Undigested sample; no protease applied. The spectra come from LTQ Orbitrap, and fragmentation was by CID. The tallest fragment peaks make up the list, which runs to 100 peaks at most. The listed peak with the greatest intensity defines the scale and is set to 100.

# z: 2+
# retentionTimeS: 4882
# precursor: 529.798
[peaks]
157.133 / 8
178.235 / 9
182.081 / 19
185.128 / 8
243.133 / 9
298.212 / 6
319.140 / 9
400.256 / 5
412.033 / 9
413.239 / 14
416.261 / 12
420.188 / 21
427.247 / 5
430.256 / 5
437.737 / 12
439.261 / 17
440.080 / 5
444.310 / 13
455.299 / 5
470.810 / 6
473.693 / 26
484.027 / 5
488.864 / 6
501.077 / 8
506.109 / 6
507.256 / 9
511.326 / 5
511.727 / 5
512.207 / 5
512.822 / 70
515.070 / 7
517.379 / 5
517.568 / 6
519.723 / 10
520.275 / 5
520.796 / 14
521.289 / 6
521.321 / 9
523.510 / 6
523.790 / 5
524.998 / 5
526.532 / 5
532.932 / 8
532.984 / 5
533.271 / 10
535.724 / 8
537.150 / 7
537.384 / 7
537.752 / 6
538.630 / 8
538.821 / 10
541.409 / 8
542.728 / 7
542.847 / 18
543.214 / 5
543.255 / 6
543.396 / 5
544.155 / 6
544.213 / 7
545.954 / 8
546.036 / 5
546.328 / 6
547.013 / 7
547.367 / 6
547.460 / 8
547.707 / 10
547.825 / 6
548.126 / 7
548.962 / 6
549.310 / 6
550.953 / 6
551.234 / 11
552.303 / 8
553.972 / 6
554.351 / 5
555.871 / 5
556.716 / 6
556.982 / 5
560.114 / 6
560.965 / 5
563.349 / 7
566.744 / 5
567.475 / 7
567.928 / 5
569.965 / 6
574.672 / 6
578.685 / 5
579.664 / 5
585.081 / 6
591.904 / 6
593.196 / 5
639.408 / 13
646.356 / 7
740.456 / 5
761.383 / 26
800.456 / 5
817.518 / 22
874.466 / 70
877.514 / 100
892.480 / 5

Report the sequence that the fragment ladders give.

Precursor: m/z 529.798; charge: 2+; neutral mass: 1057.581 Da.

y series | from C-terminus | start H2O + H+ (19.018):
y1 182.081: +163.063 = Y
y2 319.140: +137.059 = H
y3 420.188: +101.048 = T
y4 533.271: +113.083 = L/I
y5 646.356: +113.085 = L/I
y6 761.383: +115.027 = D
y7 874.466: +113.083 = L/I
Remainder from the last y ion to MH+: 184.12 = maybe A + L/I; order not shown

b ladder from the N-terminus, baseline proton = 1.007:
b2 185.128: +184.121 = maybe A + L/I; order not shown
b3 298.212: +113.084 = L/I
b4 413.239: +115.027 = D
b6 639.408: +226.169 = maybe L/I + L/I
b7 740.456: +101.048 = T
b8 877.514: +137.058 = H
Last b -> MH+ - H2O (whole peptide): 163.06 = Y

Putting the steps together: {184.121}LDLLTHY. This is not a full sequence. Mass does not tell L from I, so L stands for either.

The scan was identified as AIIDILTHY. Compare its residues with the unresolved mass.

184.121: AI, 184.121 by calculation
Its calculated mass is 1057.581 Da, and the precursor gives 1057.581.

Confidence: near certain
What each peak is: {"b8": 877.514, "y7": 874.466, "y6": 761.383, "y3": 420.188, "y1": 182.081, "b8²⁺": 439.261, "parent-H2O²⁺": 520.796, "b4": 413.239, "b6": 639.408, "y7²⁺": 437.737, "y4": 533.271, "y2": 319.140, "a2": 157.133, "b2": 185.128, "y5": 646.356, "b3": 298.212, "parent-NH3²⁺": 521.289, "b7": 740.456, "b8-H2O²⁺": 430.256}